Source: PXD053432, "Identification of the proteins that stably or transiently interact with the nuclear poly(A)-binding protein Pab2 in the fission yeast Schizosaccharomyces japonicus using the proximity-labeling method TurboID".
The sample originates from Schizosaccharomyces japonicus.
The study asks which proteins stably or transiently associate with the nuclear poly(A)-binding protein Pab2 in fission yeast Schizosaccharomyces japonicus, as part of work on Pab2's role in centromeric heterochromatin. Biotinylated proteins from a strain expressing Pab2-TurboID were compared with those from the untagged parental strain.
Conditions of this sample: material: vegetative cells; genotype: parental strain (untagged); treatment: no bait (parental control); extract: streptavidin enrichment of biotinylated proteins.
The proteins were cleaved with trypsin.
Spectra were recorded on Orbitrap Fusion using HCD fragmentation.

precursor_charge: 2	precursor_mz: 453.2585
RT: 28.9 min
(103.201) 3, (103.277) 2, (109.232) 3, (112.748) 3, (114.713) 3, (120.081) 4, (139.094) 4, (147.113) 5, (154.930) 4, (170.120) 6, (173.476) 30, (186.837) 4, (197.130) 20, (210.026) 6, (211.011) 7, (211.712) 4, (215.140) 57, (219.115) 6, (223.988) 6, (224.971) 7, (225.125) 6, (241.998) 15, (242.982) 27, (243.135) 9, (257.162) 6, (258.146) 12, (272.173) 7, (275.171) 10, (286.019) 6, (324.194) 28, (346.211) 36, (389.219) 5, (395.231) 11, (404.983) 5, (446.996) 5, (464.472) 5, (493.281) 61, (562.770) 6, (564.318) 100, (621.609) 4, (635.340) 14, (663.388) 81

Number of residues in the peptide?
A total of 8 residues.

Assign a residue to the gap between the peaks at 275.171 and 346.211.
They sit 71.040 apart, and that matches alanine (A) (residue mass 71.037).

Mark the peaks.
y1 +K at 147.113, y2 +Q at 275.171, y3 +A at 346.211, y4 +F at 493.281, y5 +A at 564.318, y6 +V at 663.388, b2 +EI at 243.135, y2-H2O at 257.162, y2-NH3 at 258.146, b2-H2O at 225.125, b3-H2O at 324.194, b4-H2O at 395.231, a2 at 215.140, AF internal at 219.115, VAFA internal at 389.219, F immonium at 120.081

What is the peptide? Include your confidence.
- EIVAFAQK [0.99]

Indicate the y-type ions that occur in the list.
y1, y2, y3, y4, y5 and y6.

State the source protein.
60S ribosomal protein L31 (rpl31a, B6K133), residues 49 to 56 (shared; other genes: 1).

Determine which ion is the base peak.
The peak at m/z 564.318 is assigned to y5, which represents the last 5 residues (AFAQK), charge 1+.